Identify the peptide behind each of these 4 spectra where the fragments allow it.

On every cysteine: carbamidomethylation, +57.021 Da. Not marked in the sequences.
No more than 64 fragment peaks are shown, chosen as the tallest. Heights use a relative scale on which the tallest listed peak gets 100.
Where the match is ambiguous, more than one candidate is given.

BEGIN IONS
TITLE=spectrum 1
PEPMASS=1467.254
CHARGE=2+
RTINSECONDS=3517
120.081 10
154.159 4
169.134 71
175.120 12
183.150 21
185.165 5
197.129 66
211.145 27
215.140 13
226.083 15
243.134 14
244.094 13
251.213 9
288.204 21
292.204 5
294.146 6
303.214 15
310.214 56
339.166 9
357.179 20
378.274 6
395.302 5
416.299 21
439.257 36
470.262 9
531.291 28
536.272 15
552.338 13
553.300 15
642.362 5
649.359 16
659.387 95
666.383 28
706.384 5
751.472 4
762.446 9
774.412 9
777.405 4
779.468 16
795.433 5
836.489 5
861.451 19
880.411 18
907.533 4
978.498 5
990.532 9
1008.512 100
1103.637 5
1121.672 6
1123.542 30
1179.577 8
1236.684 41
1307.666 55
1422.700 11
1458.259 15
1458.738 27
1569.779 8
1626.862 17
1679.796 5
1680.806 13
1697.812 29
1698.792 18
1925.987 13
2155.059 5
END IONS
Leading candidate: IPVIENLGATLDQFDAIDFSDNEIRK, probability 0.98
Matched intensity: 85% | Backbone bonds with an ion: 19 of 25 | Precursor neutral mass: 2932.493 Da | Order taken from the database: I1-P2, I4-E5, T10-L11, A16-I17, N22-E23, R25-K26
Annotated peaks: imm(F) 120.081, internal PV-CO 169.134, a2 183.150, internal PV 197.129, b2 211.145, internal TL 215.140, internal EN-H2O 226.083, internal IE 243.134, internal EN 244.094, b3-H2O 292.204, y2 303.214, b3 310.214, internal IEN-H2O 339.166, internal IEN 357.179, y3 416.299, internal PVIE 439.257, internal IENL 470.262, b5 552.338, internal PVIEN 553.300, y5-NH3 642.362, b6-NH3 649.359, y5 659.387, b6 666.383, a7 751.472, b7-NH3 762.446, y6 774.412, b7 779.468, b8 836.489, y7 861.451, b9 907.533, y8 1008.512, b11-H2O 1103.637, b11 1121.672, y9 1123.542, b12 1236.684, y11 1307.666, y12 1422.700, precursor-H2O++ 1458.259, precursor-NH3++ 1458.738, y13 1569.779, b15 1626.862, y14-H2O 1679.796, y14-NH3 1680.806, y14 1697.812, b18 1925.987, y19 2155.059

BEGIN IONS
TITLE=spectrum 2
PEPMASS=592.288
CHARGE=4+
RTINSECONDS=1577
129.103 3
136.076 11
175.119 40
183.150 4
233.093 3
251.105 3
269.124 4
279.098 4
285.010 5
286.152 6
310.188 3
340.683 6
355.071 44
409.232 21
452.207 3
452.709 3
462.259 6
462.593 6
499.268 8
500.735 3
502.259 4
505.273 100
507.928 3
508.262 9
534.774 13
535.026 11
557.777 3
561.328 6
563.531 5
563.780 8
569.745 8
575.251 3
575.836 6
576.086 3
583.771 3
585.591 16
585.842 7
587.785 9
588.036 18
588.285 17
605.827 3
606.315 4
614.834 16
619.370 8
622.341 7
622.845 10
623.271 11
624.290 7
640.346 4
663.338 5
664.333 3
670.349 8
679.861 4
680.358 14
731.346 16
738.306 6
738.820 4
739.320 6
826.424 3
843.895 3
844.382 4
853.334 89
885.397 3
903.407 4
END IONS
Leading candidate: DDTSRYDERPGPSPLPHRDR, probability 0.90
Matched intensity: 65% | Backbone bonds with an ion: 10 of 19 | Precursor neutral mass: 2365.123 Da | Order taken from the database: T3-R5, P10-S13, P14-L15, P16-D19
Annotated peaks: imm(Y) 136.076, y1 175.119, internal YD-CO 251.105, internal YD 279.098, internal ER 286.152, y5++ 340.683, y12+++ 462.259, y12+++ iso1 462.593, y13+++ 505.273, y18++++ 534.774, y18++++ iso1 535.026, y19++++ 563.531, y19++++ iso1 563.780, b9++ 569.745, b5 575.251, precursor-H2O++++ 587.785, precursor-NH3++++ 588.036, precursor-NH3++++ iso1 588.285, y11-H2O++ 605.827, y11-NH3++ 606.315, y11++ 614.834, y5-NH3 663.338, y5 680.358, b19+++ 731.346, b6 738.306, b13++ 738.820, b13++ iso1 739.320, b15++ 843.895, b7 853.334

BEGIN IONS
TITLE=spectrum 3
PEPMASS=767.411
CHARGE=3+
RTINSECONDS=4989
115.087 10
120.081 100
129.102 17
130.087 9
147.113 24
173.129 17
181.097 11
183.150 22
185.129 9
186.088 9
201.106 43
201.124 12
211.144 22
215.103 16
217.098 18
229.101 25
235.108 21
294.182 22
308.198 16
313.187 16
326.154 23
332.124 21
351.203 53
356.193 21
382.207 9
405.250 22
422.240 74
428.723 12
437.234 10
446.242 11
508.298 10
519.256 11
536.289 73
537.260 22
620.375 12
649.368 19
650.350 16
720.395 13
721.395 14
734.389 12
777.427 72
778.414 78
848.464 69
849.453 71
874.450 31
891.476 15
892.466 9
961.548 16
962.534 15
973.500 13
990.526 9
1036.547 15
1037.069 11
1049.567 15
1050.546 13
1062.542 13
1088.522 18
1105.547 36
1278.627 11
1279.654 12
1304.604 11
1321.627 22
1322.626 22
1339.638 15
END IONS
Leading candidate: MPPPLPTRVDFSLAGALN[Deamidated]AGFK, probability 0.70 or MPPPLPTR[Deamidated]VDFSLAGALNAGFK, probability 0.25
Localization is not certain.
Precursor neutral mass: 2299.211 Da
Annotated peaks (first sequence): imm(F) 120.081, y1-H2O 129.102, y1-NH3 130.087, y1 147.113, internal SL-CO 173.129, internal PL-CO 183.150, internal LA 185.129, a2 201.106, internal SL 201.124, internal PL 211.144, internal VD 215.103, internal FS-H2O 217.098, b2 229.101, internal FS 235.108, y2 294.182, internal PPL 308.198, internal LAGA 313.187, b3 326.154, y3 351.203, internal PPPL 405.250, y4 422.240, b8-NH3++ 437.234, a5 508.298, b5 536.289, y5 537.260, y6 650.350, y7 721.395, b7 734.389, y8 778.414, y9 849.453, y17-NH3++ 874.450, y10 962.534, y20++ 1036.547, y11 1049.567

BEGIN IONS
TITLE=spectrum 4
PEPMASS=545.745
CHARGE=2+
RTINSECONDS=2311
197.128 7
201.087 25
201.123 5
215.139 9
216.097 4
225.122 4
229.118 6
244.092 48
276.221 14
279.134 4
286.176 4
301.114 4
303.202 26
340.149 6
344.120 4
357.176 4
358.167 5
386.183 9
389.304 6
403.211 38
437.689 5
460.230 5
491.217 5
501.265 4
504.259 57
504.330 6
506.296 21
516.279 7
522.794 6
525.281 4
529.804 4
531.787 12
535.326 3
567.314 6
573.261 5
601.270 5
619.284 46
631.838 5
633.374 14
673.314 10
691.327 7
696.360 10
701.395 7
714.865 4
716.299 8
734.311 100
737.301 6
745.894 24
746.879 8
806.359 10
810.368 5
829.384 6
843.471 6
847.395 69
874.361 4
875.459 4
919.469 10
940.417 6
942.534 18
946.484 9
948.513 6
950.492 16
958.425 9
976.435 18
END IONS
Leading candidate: [Carbamyl]-AELDDTPMR, probability 0.99
Matched intensity: 52% | Backbone bonds with an ion: 6 of 8 | Precursor neutral mass: 1089.475 Da | Order taken from the database: P7-R9
Annotated peaks: internal LD-CO 201.123, a2 216.097, internal LD 229.118, b2 244.092, b3 357.176, y3-NH3 386.183, y3 403.211, y4 504.259, y5-H2O 601.270, y5 619.284, y6-H2O 716.299, y6 734.311, y7-H2O 829.384, y7 847.395, y8-H2O 958.425, y8 976.435

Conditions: The sample was taken from Homo sapiens. Cleavage enzyme: trypsin. How were the ions fragmented? By HCD.